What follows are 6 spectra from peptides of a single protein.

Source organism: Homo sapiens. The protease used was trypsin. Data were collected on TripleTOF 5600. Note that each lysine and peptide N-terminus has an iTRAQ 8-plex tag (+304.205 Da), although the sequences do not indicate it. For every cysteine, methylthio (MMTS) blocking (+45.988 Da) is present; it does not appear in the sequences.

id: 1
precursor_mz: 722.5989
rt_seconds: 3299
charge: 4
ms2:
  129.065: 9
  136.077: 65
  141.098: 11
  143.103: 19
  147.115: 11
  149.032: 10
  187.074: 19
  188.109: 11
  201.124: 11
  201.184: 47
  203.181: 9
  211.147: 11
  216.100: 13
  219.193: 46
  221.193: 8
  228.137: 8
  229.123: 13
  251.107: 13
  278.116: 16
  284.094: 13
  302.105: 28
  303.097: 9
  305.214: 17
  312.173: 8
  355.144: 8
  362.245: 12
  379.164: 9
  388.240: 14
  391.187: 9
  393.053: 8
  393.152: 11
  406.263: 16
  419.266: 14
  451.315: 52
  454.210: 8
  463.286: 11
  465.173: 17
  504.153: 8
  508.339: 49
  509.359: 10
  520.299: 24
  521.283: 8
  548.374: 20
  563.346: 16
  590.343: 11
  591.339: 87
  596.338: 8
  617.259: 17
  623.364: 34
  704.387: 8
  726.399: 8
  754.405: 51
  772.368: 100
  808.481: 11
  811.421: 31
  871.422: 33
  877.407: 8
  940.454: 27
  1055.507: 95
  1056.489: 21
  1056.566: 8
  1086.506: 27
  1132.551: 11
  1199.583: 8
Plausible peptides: {"TGGAYGEDLGADYNLSQVCDGK": "confident, 99%"}
Peaks accounted for:
mz,ion
772.368,y4
1055.507,b8
591.339,b4
136.077,Imm-Y
451.315,y1
754.405,b5
508.339,y2
623.364,y3
871.422,y5
811.421,b6
940.454,b7
1086.506,y7
520.299,b3
305.214,tag ion
563.346,a4
406.263,b1
201.124,internal LS
463.286,b2
129.065,internal GA
1199.583,y8

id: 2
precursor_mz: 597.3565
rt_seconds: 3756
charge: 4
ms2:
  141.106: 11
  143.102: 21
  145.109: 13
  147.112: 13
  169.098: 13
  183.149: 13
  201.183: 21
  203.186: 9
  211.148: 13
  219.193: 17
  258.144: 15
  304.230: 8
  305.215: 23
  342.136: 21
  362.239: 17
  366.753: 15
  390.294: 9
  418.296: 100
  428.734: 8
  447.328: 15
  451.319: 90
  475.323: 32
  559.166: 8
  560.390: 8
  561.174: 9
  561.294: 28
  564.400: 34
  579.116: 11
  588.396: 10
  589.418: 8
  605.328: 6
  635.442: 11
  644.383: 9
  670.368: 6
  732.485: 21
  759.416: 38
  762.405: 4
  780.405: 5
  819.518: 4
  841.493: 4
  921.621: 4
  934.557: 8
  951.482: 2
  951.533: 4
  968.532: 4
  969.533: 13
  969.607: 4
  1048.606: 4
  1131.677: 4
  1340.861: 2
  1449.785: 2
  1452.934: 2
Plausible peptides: {"LPEDPLLSGLLDSPALK": "confident, 99%"}
Peaks accounted for:
mz,ion
418.296,b1
451.319,y1
759.416,b4
564.400,y2
732.485,y4
366.753,y4++
258.144,internal LSG
169.098,internal PA
635.442,y3
390.294,a1
644.383,b3
934.557,y6
819.518,y5
951.533,b6-H2O

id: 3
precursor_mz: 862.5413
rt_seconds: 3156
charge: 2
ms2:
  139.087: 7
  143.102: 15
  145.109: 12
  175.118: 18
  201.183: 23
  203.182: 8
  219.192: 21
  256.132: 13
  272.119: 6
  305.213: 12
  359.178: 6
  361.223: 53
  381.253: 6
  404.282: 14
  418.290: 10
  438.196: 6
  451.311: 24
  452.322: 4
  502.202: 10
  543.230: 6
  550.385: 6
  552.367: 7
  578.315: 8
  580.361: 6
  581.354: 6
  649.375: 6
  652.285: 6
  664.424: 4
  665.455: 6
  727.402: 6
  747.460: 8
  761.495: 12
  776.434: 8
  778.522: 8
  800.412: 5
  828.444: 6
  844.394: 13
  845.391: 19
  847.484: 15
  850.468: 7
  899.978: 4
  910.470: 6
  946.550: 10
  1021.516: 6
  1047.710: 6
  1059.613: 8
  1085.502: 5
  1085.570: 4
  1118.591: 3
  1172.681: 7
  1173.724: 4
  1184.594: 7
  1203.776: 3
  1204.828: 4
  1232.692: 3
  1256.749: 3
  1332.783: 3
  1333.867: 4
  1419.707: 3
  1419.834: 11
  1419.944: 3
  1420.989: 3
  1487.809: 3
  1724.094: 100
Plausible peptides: {"SEGVVAVLLTK": "confident, 99%"}
Peaks accounted for:
mz,ion
451.311,y1
847.484,b6
761.495,y4-NH3
305.213,tag ion
946.550,b7
578.315,b3
776.434,b5
778.522,y4
552.367,y2
665.455,y3
1047.710,y7
1203.776,y9

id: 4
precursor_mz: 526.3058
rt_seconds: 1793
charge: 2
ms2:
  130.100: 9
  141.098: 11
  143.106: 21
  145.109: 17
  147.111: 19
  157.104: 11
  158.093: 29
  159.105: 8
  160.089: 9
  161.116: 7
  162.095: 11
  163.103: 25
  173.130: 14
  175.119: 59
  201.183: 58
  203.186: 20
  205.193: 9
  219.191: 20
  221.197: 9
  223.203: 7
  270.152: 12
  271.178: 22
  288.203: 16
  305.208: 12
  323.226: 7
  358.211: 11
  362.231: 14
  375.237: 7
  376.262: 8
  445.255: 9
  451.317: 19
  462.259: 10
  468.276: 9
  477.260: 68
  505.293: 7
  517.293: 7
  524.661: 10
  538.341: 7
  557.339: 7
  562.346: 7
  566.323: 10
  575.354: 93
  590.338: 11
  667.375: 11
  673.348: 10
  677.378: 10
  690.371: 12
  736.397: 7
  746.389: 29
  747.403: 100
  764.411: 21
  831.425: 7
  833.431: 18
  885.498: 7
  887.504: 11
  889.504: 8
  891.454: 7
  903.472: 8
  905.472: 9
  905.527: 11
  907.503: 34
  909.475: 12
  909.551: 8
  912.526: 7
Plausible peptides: {"GDLSSIR": "confident, 99%"}
Peaks accounted for:
mz,ion
575.354,y5
477.260,b2
175.119,y1
158.093,y1-NH3
746.389,b5-H2O
271.178,y2-NH3
764.411,b5
288.203,y2
362.231,b1
690.371,y6
590.338,b3
358.211,y3-NH3
462.259,y4
673.348,y6-NH3
677.378,b4
517.293,precursor-H2O++
562.346,a3
375.237,y3
557.339,y5-H2O

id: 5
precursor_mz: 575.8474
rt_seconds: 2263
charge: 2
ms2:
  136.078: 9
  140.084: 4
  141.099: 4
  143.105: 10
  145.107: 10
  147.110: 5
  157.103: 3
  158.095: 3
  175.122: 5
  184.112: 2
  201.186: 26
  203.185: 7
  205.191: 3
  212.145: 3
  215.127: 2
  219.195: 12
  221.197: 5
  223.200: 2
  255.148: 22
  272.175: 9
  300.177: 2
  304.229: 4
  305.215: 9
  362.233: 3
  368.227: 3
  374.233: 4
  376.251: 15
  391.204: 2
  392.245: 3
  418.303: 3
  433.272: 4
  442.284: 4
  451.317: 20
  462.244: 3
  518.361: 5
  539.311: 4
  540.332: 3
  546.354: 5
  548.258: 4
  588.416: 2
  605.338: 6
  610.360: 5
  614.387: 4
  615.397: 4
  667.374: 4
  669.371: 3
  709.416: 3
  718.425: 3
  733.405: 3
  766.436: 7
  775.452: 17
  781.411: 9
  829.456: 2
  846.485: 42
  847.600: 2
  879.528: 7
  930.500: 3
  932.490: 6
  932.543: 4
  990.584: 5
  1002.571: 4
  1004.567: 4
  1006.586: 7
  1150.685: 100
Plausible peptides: {"AGLYGLPR": "confident, 99%"}
Peaks accounted for:
mz,ion
1150.685,precursor
255.148,y2-NH3
775.452,y7
376.251,b1
136.078,Imm-Y
272.175,y2
305.215,tag ion
766.436,b5
879.528,b6
605.338,y5
175.122,y1
546.354,b3
518.361,a3
433.272,b2
442.284,y4
718.425,y6
158.095,y1-NH3
709.416,b4
368.227,y3-NH3

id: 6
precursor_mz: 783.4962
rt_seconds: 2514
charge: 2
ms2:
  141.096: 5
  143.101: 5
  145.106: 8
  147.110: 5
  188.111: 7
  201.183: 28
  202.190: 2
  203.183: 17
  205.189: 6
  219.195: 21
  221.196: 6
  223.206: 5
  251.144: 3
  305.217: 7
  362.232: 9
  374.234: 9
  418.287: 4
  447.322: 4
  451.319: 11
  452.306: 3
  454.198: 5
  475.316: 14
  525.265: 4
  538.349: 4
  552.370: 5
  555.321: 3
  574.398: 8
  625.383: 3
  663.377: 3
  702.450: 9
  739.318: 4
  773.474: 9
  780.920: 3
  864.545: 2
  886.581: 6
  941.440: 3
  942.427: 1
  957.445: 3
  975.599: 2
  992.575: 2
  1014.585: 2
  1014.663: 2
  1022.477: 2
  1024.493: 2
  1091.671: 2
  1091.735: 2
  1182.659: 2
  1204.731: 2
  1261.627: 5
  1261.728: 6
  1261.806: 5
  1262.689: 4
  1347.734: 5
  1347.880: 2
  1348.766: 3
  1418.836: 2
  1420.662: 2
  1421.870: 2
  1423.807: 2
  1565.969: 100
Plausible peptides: {"GLVQALQTK": "confident, 99%"}
Peaks accounted for:
mz,ion
475.316,b2
451.319,y1
362.232,b1
702.450,b4
773.474,b5
574.398,b3
886.581,b6
552.370,y2
447.322,a2
864.545,y5
1091.671,y7

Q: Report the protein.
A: Fatty acid synthase (FASN, P49327).